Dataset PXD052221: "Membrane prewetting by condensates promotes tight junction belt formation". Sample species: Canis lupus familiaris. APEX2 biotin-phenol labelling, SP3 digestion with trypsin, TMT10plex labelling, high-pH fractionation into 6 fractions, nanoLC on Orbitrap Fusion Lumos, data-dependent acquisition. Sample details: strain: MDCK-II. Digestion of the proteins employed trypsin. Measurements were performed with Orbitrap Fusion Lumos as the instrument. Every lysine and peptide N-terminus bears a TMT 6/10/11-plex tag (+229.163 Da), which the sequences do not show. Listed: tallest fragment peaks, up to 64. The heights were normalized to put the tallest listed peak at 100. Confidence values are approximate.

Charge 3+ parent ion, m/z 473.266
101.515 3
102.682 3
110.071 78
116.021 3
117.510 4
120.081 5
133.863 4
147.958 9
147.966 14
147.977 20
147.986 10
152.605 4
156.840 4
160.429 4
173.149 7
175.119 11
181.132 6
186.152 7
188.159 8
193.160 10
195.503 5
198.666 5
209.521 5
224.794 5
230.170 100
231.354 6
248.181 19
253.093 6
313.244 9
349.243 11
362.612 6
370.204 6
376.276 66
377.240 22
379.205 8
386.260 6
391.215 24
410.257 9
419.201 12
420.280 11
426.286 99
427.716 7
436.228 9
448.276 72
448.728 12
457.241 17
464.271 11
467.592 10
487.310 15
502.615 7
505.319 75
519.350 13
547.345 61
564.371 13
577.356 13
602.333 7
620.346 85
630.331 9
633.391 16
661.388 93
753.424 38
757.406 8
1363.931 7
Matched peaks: 376.276 is y1 +K | 505.319 is y2 +E | 620.346 is y3 +D | 757.406 is y4 +H | 379.205 is y4++ | 436.228 is y5++ +N | 377.240 is b1 +F | 448.276 is b2 +A | 547.345 is b3 +V | 661.388 is b4 +N | 457.241 is b6++ +HD | 487.310 is y2-H2O | 602.333 is y3-H2O | 370.204 is y4-H2O++ | 427.716 is y5-NH3++ | 391.215 is b5-NH3++ | 448.728 is b6-NH3++ | 349.243 is a1 | 420.280 is a2 | 519.350 is a3 | 633.391 is a4 | 467.592 is precursor-NH3+++ | 253.093 is internal HD | 110.071 is immonium H | 120.081 is immonium F | 230.170 is cleaved tag
Call: FAVNHDEK (prob. 0.99)
Formula: C58[13C]8H102N14[15N]2O18 | Share of listed intensity explained: 67% | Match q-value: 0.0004 | Source protein: Rho GTPase-activating protein 12 (ARHGAP12, A0A8I3NDX4) | Residues: 697-704 | Taxon: Canis lupus | Precursor neutral mass: 1416.776 Da | Residues whose order the peaks leave open: none